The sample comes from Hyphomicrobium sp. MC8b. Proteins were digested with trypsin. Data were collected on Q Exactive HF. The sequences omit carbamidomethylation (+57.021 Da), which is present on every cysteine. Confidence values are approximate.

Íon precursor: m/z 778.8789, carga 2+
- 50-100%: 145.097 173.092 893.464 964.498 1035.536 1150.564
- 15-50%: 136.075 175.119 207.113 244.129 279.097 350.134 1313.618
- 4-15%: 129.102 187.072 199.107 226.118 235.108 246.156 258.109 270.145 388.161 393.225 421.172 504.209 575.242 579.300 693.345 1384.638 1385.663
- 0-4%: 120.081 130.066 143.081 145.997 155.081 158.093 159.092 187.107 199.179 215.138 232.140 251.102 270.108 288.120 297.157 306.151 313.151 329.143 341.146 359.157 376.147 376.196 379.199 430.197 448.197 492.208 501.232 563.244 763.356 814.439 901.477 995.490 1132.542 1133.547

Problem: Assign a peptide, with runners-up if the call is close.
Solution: TAAYDAAISNWFAR
ID confidence: 99%
Could also be: nothing close

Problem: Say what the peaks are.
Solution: immonium F at 120.081, immonium Y at 136.075, int(AA) at 143.081, a2 at 145.097, b2-H2O at 155.081, y1-NH3 at 158.093, immonium W at 159.092, b2 at 173.092, y1 at 175.119, int(DA) at 187.072, int(AY-CO) at 207.113, b3-H2O at 226.118, int(AY) at 235.108, b3 at 244.129, y2 at 246.156, int(YD-CO) at 251.102, int(DAA) at 258.109, int(YD) at 279.097, int(AYD) at 350.134, y3-NH3 at 376.196, int(SNW) at 388.161, y3 at 393.225, int(AAYD) at 421.172, int(NWF) at 448.197, b5-H2O at 504.209, b6-H2O at 575.242, y4 at 579.300, y5 at 693.345, y6-NH3 at 763.356, y7 at 893.464, y8 at 964.498, y9 at 1035.536, y10-H2O at 1132.542, y10-NH3 at 1133.547, y10 at 1150.564, y11 at 1313.618